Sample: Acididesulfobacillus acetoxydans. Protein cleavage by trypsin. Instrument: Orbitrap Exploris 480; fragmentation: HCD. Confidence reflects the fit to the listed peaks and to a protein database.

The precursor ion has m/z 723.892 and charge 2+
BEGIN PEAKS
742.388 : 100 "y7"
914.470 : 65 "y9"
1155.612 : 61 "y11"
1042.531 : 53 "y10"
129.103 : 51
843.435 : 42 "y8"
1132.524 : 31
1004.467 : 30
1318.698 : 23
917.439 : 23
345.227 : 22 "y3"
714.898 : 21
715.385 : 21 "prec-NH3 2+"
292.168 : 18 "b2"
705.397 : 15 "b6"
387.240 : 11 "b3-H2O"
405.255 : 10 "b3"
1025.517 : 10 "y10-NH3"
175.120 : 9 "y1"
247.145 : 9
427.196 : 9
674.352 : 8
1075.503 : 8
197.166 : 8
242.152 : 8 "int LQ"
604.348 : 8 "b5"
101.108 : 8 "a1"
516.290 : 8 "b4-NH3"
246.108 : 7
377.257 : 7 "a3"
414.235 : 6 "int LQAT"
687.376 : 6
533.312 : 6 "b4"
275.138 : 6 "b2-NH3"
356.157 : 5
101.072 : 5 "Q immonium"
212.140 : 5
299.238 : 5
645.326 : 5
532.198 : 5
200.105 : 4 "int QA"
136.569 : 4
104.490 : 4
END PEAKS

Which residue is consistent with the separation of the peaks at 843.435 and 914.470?
Spacing 71.035 -> alanine (A), residue mass 71.037.

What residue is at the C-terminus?
The residue is arginine (R).

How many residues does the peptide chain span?
A total of 13 residues.

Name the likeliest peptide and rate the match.
* KYLQATPQGDVAR | 0.99
Probable second peptide in the scan: SGTAGASGGEAEIEGR/2 at m/z 724.84, with 246.108 = b3, 674.352 = y6, 917.439 = y9, 1004.467 = y10, 1075.503 = y11, 1132.524 = y12